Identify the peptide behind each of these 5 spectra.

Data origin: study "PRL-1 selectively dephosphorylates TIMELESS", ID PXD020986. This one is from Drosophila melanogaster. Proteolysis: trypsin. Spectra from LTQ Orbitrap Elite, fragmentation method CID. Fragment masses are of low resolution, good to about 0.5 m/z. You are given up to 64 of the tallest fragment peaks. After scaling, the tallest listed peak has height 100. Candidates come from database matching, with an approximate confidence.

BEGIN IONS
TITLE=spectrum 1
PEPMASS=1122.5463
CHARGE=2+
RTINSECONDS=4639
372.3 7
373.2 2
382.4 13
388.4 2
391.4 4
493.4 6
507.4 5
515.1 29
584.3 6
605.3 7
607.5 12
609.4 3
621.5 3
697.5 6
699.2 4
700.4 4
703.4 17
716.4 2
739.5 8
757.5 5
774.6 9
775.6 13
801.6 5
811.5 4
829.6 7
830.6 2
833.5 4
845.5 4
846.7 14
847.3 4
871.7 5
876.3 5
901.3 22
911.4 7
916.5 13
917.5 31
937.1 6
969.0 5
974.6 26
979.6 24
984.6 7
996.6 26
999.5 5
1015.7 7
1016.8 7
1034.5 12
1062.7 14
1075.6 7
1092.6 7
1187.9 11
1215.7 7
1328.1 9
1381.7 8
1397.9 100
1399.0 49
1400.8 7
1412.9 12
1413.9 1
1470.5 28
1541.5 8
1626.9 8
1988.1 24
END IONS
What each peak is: y3 +ESR 391.4; y7 703.4; y8 +A 774.6; y9 +A 845.5; y10 +A 916.5; y11 +V 1015.7; y13 +AT 1187.9; y15 +PL 1397.9; b7 847.3; b14 1470.5; y8-NH3 757.5; b4-H2O 515.1; b6-H2O 716.4; b13-H2O 1381.7; y15 isotope 1399.0
Best candidate: EQDC(cam)SNIPLATVAAAAAAVESR
ID confidence: 0.90
Could also be: none
Calculated mass: 2243.0852 Da | Precursor error: -3.2 ppm | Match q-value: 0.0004 | From protein: G/T mismatch-specific thymine DNA glycosylase (Tdg, Q9V4D8) | Position in protein: 1457-1478 | Protein's organism: Drosophila melanogaster

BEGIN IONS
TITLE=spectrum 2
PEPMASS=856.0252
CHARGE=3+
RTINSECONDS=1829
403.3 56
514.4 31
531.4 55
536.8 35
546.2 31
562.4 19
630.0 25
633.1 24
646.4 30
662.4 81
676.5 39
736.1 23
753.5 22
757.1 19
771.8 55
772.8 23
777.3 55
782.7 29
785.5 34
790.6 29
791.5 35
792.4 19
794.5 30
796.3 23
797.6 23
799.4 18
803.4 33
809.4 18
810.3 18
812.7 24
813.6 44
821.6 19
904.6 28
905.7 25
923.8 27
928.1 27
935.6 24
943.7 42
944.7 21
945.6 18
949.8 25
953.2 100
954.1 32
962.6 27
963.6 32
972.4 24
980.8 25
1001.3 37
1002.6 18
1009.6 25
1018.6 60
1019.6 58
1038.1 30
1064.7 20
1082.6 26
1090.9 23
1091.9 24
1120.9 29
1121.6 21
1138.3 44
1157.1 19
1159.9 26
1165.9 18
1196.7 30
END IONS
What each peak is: y3 +NNR 403.3; y4 +Q 531.4; y5 +M 662.4; y7 +NW 962.6; y16 2+ 809.4; y20 2+ 923.8; y22 2+ +GG 980.8; y27 2+ 1138.3; b20 2+ 646.4; b25 2+ 953.2; b26 2+ +M 1018.6; b27 2+ +Q 1082.6; b29 2+ +NN 1196.7
Best candidate: GYAGGSGGGGGGGGGGGGGGGQQNWMQNNR
ID confidence: 0.90
Could also be: none
Calculated mass: 2565.0548 Da | Precursor error: -0.4 ppm | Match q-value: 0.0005

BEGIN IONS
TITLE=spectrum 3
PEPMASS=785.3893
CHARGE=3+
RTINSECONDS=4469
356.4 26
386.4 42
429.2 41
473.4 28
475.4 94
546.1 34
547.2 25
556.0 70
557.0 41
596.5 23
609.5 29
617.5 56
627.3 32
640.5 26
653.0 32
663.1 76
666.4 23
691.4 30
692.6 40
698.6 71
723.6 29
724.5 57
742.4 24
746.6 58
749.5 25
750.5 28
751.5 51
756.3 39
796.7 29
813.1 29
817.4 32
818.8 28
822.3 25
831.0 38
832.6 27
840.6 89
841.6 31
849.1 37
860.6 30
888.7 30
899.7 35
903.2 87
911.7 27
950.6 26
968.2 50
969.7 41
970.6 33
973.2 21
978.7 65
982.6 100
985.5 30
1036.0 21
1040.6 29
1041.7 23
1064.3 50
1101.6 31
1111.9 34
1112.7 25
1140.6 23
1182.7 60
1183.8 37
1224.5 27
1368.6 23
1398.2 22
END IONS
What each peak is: y4 475.4; y6 +AA 617.5; y7 +E 746.6; y8 +A 817.4; y9 +A 888.7; y12 +AAA 1101.6; y24 2+ 1036.0; b5 356.4; b11 840.6; b12 +A 911.7; b13 +A 982.6; b15 +EA 1182.7; b17 2+ +AA 663.1; b18 2+ +A 698.6; b26 2+ 1040.6; b8-H2O 609.5; b10-H2O 751.5; b22-H2O 2+ 860.6; b16 2+ or b8 627.3; b11 isotope 841.6; b15 isotope 1183.8
Best candidate: AAAAAAAEAAAAAEAAAAAAAEAAAEQK
ID confidence: 0.99
Could also be: none
Calculated mass: 2353.1510 Da | Precursor error: -2.1 ppm | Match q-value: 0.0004

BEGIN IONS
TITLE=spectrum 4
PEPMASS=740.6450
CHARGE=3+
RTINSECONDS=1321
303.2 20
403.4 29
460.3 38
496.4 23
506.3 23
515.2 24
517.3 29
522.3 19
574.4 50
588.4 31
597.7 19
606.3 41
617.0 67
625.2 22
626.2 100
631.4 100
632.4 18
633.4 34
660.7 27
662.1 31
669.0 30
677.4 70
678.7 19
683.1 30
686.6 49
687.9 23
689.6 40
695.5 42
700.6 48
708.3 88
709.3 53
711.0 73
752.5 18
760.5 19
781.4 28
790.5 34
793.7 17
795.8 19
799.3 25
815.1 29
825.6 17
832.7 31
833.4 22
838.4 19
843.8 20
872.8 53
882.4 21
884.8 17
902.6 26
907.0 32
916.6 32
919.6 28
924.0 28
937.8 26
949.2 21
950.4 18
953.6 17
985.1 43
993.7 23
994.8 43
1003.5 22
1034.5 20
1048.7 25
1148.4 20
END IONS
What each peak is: y5 403.4; y7 +GG 517.3; y8 +G 574.4; y9 +G 631.4; y12 +SNS 919.6; y18 2+ 799.3; y19 2+ +F 872.8; b3 +SQS 303.2; b9 953.6; b15 2+ 795.8; b16-H2O 2+ 815.1; a8 838.4; y6 or y12 2+ 460.3; y9 isotope 632.4
Best candidate: SQSSSFQNSGYQSNSGGGGGGGGR
ID confidence: 0.99
Could also be: none
Calculated mass: 2218.9224 Da | Precursor error: -4.1 ppm | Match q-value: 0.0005 | From protein: LD23647p (Dmel\CG5787, Q9VK59) | Position in protein: 402-425 | Protein's organism: Drosophila melanogaster

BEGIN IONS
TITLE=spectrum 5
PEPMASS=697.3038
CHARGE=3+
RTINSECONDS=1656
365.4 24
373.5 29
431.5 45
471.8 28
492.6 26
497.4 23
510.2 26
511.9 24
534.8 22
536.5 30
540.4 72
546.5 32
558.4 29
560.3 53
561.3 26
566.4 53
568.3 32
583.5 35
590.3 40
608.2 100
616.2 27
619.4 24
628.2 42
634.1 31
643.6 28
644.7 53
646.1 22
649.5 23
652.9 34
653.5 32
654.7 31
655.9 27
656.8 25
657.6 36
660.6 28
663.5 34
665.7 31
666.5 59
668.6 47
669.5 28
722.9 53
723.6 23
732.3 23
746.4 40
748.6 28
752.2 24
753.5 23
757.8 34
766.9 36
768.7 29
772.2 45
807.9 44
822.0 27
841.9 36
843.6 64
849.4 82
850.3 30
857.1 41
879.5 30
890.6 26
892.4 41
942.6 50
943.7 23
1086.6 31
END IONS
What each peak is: y4 431.5; y5 +E 560.3; y6 +W 746.4; y8 +SG 890.6; y14 2+ 652.9; y18 2+ 766.9; b6 373.5; b9 +GGA 558.4; b15 942.6; b15 2+ 471.8; b17 +GS 1086.6; b20 2+ +GGS 644.7; y5 isotope 561.3; b15 isotope 943.7
Best candidate: SGGGGGGGAGGGGGVGSGGSGWEAGQR
ID confidence: 0.90
Could also be: none
Calculated mass: 2088.8958 Da | Precursor error: -3.0 ppm | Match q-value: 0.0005 | From protein: LD23647p (Dmel\CG5787, Q9VK59) | Position in protein: 426-452 | Protein's organism: Drosophila melanogaster